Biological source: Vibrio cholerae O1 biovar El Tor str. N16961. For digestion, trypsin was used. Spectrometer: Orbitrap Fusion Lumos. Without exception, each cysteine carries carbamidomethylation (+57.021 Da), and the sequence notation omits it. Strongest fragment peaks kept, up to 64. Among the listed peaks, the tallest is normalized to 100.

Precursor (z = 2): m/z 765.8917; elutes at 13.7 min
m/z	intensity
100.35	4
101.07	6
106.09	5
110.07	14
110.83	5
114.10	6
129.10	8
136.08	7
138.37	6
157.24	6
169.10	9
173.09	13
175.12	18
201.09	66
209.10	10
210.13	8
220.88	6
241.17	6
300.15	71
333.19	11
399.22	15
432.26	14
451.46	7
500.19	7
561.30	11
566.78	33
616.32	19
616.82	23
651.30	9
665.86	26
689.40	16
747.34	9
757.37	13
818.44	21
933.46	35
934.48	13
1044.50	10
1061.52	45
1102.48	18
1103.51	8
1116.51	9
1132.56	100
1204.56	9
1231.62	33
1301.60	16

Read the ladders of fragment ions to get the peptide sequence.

The precursor ion (m/z 765.8917, charge 2+) has a neutral mass of 1529.769 Da.

Take water plus a proton (19.018) as the start and read the y series from the C-terminus:
y1 175.12: +156.10 = R
y 432.26: +257.14 = a gap that may be E + K, or R + T (this step gives no order)
y 561.30: +129.04 = E
y 689.40: +128.10 = K
y 818.44: +129.04 = E
y 933.46: +115.02 = D
y 1061.52: +128.06 = Q
y 1132.56: +71.04 = A
y 1231.62: +99.06 = V
MH+ - last y ion: 299.16 = a gap that may be L/I + W (this step gives no order)

b series from the N-terminal end, starting value H+ (1.007):
b2 201.09: +200.08 = a gap that may be A + E (this step gives no order)
b3 300.15: +99.06 = V
b4 399.22: +99.07 = V

These singly charged ions give only part of the sequence: (200.08 Da)VVAQDEKE(257.14 Da)R.

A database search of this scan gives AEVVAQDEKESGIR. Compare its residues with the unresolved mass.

- AE: calculated 200.080, observed 200.08
- SGI: calculated 257.138, observed 257.14
The whole peptide comes to 1529.769 Da, against 1529.769 measured.

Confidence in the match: firm
Annotation: y1 +R 175.12, y4 +SGI 432.26, y5 +E 561.30, y6 +K 689.40, y7 +E 818.44, y8 +D 933.46, y9 +Q 1061.52, y10 +A 1132.56, y10++ 566.78, y11 +V 1231.62, y11++ 616.32, y12++ +V 665.86, b2 +AE 201.09, b3 +V 300.15, b4 +V 399.22, y9-NH3 1044.50, a2 173.09, p-NH3++ 757.37, immonium Q 101.07, y11++ 13C 616.82